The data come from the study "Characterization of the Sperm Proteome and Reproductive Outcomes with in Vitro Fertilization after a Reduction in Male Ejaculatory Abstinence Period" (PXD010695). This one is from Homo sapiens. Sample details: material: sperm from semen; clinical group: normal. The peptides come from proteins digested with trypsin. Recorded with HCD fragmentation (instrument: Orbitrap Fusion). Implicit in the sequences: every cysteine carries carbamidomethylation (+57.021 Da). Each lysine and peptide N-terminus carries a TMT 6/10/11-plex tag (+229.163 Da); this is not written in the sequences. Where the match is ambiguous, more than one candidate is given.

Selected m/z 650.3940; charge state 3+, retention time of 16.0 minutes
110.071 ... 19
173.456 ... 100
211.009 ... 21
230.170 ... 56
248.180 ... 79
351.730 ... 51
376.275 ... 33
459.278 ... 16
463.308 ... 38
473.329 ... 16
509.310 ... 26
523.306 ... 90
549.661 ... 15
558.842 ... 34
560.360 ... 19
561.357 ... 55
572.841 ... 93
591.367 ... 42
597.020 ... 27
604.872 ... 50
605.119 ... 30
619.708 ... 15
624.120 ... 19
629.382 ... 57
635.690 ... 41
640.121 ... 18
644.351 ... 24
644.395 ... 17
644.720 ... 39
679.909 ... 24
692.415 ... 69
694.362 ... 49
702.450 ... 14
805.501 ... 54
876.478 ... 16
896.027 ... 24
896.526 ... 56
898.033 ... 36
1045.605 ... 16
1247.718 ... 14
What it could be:
1. KDQSQVLTQSK (0.99)
PTMs: only the fixed ones
Intensity explained: 48%
Bonds covered: 8 of 10
From protein: AP-4 complex subunit epsilon-1 (AP4E1, Q9UPM8)
Location: 748-758
Species: Homo sapiens
Order taken from the database: K1-D2, Q3-S4
Peak annotations:
110.071 ... 19 <?>
173.456 ... 100 <?>
211.009 ... 21 <?>
230.170 ... 56 <intact tag>
248.180 ... 79 <?>
351.730 ... 51 <b2++>
376.275 ... 33 <y1+>
459.278 ... 16 <b4++>
463.308 ... 38 <y2+>
473.329 ... 16 <?>
509.310 ... 26 <?>
523.306 ... 90 <b5++>
549.661 ... 15 <?>
558.842 ... 34 <?>
560.360 ... 19 <?>
561.357 ... 55 <?>
572.841 ... 93 <b6++>
591.367 ... 42 <y3+>
597.020 ... 27 <?>
604.872 ... 50 <?>
605.119 ... 30 <?>
619.708 ... 15 <?>
624.120 ... 19 <?>
629.382 ... 57 <b7++>
635.690 ... 41 <?>
640.121 ... 18 <?>
644.351 ... 24 <?>
644.395 ... 17 <precursor-H2O+++>
644.720 ... 39 <precursor-NH3+++>
679.909 ... 24 <b8++>
692.415 ... 69 <y4+>
694.362 ... 49 <?>
702.450 ... 14 <b2+>
805.501 ... 54 <y5+>
876.478 ... 16 <?>
896.027 ... 24 <?>
896.526 ... 56 <?>
898.033 ... 36 <?>
1045.605 ... 16 <b5+>
1247.718 ... 14 <y9+>